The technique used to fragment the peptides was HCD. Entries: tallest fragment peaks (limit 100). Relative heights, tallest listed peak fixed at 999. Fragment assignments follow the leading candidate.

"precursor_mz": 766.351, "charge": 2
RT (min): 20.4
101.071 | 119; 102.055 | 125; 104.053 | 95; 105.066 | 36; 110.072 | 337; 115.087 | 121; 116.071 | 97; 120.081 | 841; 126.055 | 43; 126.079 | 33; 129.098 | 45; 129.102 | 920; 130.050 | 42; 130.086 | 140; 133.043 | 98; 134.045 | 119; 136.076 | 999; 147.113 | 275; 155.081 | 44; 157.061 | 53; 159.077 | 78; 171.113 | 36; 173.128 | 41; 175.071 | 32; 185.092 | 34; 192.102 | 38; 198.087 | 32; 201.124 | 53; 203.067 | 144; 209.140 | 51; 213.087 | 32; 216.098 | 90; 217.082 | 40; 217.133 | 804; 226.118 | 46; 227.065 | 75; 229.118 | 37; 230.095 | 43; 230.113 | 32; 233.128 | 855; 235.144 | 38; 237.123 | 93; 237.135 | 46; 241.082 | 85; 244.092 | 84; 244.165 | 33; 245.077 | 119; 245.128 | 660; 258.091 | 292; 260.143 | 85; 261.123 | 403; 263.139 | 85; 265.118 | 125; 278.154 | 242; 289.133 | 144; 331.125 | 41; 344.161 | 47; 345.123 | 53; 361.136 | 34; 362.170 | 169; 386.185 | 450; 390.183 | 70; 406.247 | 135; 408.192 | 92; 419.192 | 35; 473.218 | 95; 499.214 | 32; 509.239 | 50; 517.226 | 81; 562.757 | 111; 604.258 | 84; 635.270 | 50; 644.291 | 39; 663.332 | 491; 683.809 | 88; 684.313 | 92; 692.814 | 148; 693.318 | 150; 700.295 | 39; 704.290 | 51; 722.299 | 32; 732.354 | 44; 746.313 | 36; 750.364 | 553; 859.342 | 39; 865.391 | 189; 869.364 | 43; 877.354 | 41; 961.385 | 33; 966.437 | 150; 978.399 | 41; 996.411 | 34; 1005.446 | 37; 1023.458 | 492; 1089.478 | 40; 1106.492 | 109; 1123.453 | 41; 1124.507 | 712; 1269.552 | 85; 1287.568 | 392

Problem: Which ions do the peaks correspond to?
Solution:
| m/z | ion |
|---|---|
| 147.113 | y1 +K |
| 278.154 | y2 +M |
| 406.247 | y3 +K |
| 663.332 | y5 +PC(cam) |
| 750.364 | y6 +S |
| 865.391 | y7 +D |
| 1023.458 | y9 +GT |
| 1124.507 | y10 +T |
| 562.757 | y10^2 |
| 1287.568 | y11 +Y |
| 644.291 | y11^2 |
| 692.814 | y12^2 +P |
| 245.128 | b2 +FP |
| 408.192 | b3 +Y |
| 509.239 | b4 +T |
| 869.364 | b8 |
| 129.102 | y1-H2O |
| 130.086 | y1-NH3 |
| 260.143 | y2-H2O |
| 261.123 | y2-NH3 |
| 732.354 | y6-H2O |
| 1005.446 | y9-H2O |
| 1106.492 | y10-H2O |
| 1269.552 | y11-H2O |
| 683.809 | y12-H2O^2 |
| 390.183 | b3-H2O |
| 217.133 | a2 |
| 159.077 | int. TG |
| 175.071 | int. DS-CO |
| 185.092 | int. SP |
| 203.067 | int. DS |
| 217.082 | int. TD |
| 230.095 | int. PC(cam)-CO |
| 237.123 | int. YT-CO |
| 258.091 | int. PC(cam) |
| 265.118 | int. YT |
| 289.133 | int. C(cam)K |
| 344.161 | int. PYT-H2O |
| 345.123 | int. SPC(cam) |
| 361.136 | int. GTDS |
| 362.170 | int. PYT |
| 386.185 | int. PC(cam)K |
| 419.192 | int. PYTG |
| 473.218 | int. SPC(cam)K |
| 517.226 | int. PC(cam)KM |
| 635.270 | int. PYTGTD |
| 104.053 | immonium M |
| 120.081 | immonium F |
| 133.043 | immonium C(cam) |
| 136.076 | immonium Y |
| 684.313 | y12-H2O^2 iso1 |
| 693.318 | y12^2 iso1 |

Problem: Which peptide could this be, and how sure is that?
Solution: FPYTGTDSPC(cam)KMK (prob. 0.99)

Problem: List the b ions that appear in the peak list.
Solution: b2, b3, b4 and b8.

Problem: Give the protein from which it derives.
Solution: Dipeptidyl peptidase 1 (CTSC, P53634), residues 322 to 334.

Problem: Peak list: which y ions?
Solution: y1, y2, y3, y5, y6, y7, y9, y10, y11 and y12.

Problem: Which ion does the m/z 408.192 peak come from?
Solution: Ion: b3. m/z: 408.192. Corresponds to the first 3 residues (FPY), charge 1+.